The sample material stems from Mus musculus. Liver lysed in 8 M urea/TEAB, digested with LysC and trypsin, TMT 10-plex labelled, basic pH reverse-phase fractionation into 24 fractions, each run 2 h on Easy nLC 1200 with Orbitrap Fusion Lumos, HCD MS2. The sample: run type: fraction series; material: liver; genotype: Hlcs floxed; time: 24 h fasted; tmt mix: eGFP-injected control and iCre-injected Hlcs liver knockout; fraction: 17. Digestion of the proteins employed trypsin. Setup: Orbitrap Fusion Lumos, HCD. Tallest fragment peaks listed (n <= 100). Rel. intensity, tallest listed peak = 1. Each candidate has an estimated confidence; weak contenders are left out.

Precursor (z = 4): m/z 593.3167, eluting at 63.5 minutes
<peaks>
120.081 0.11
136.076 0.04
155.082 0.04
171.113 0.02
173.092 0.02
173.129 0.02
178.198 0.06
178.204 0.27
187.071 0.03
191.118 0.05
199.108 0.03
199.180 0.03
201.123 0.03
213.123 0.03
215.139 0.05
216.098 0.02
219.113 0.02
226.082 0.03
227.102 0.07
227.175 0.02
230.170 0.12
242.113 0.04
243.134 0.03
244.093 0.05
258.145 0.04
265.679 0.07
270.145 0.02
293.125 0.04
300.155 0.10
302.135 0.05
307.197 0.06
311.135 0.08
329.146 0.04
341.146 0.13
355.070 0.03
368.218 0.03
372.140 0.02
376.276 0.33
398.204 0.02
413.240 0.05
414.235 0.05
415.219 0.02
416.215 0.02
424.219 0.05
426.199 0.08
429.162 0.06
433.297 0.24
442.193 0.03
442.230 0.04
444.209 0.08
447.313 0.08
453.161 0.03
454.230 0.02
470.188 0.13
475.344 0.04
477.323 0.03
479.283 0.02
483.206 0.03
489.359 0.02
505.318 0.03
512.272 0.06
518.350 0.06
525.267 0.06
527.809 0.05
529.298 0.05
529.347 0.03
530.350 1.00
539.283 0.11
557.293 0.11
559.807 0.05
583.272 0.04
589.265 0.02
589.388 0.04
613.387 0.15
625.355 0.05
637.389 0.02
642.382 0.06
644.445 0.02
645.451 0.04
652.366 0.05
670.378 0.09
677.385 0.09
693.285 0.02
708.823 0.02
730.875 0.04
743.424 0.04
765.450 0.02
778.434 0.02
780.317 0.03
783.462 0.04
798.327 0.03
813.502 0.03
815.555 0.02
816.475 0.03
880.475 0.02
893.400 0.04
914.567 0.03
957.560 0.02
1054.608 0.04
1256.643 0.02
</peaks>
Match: SGLGELILPENEPGSSIM[Oxidation]PGK[TMT6plex], near certain, 98%
Calculated monoisotopic mass: 2369.2351 Da | Intensity explained: 57% | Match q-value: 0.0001 | Protein: Fumarate hydratase, mitochondrial (Fh, P97807) | Protein's organism: Mus musculus | Residues whose order the peaks leave open: S1-L3, G4-E5, P9-E12, P13-I17
Labelled peaks: 230.170 is whole tag | 242.113 is PGS internal | 258.145 is b_3+ | 265.679 is y_3++ | 300.155 is LGE internal | 329.146 is PGSS internal | 341.146 is PEN internal | 376.276 is y_1+ | 413.240 is LGEL internal | 416.215 is a_5+ | 426.199 is b_5-H2O+ | 433.297 is y_2+ | 442.230 is PGSSI internal | 444.209 is b_5+ | 454.230 is LPEN internal | 470.188 is PENE internal | 527.809 is y_9-CH4SO++ | 529.298 is a_6+ | 530.350 is y_3+ | 539.283 is b_6-H2O+ | 557.293 is b_6+ | 559.807 is y_9++ | 589.265 is PGSSIM[Oxidation] internal | 613.387 is y_4-CH4SO+ | 642.382 is a_7+ | 652.366 is b_7-H2O+ | 670.378 is b_7+ | 677.385 is y_4+ | 765.450 is b_8-H2O+ | 783.462 is b_8+ | 813.502 is y_6-CH4SO+ | 957.560 is y_8-CH4SO+ | 1054.608 is y_9-CH4SO+